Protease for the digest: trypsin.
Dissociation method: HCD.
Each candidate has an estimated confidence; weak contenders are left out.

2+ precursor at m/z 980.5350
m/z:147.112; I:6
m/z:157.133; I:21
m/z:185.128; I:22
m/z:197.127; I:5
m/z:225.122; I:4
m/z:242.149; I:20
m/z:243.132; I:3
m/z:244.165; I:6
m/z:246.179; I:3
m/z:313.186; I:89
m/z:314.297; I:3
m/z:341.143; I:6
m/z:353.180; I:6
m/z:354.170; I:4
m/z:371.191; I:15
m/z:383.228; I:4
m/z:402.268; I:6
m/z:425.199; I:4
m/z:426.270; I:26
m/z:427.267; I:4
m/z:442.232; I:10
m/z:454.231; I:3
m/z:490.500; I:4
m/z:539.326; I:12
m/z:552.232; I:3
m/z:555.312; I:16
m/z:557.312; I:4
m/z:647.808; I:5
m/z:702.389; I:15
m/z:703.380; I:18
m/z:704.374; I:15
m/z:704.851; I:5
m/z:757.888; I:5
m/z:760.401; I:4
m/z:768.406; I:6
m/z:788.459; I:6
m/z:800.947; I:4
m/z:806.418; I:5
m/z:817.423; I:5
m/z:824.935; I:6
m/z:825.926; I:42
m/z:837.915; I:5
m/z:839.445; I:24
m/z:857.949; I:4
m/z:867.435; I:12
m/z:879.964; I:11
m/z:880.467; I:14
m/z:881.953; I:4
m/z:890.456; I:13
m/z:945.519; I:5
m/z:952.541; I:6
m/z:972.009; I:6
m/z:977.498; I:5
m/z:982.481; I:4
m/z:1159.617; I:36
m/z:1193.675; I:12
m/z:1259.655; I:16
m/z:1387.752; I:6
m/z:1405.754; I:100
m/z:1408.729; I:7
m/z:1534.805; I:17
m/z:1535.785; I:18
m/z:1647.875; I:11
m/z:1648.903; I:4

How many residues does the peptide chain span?
Peptide length = 17 residues.

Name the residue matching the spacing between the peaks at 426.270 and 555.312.
A difference of 129.042 is observed; it matches glutamate (E), residue mass 129.043.

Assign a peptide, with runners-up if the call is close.
* AIQLEPDQIIHYHGVVK - 99%

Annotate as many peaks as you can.
147.11 y1
157.13 a2
185.13 b2
225.12 LE-H2O internal
242.15 IQ internal
243.13 LE internal
246.18 y2
313.19 b3
341.14 PDQ internal
353.18 QLE-H2O internal
371.19 QLE internal
402.27 y4
426.27 b4
454.23 PDQI internal
539.33 y5
555.31 b5
702.39 y6
703.38 y12^2
704.37 PDQIIH internal
839.45 y7
857.95 b15^2
879.96 y15-NH3^2
880.47 y15-NH3^2+i
952.54 y8
972.01 prec-NH3^2
1193.68 y10
1387.75 y12-H2O
1405.75 y12
1534.81 y13
1647.88 y14

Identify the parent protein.
Serine/threonine-protein kinase ATR (ATR, Q13535), residues 1725 to 1741.

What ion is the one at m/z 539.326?
The signal at m/z 539.326 is annotated y5: the last 5 residues (HGVVK), charge 1+.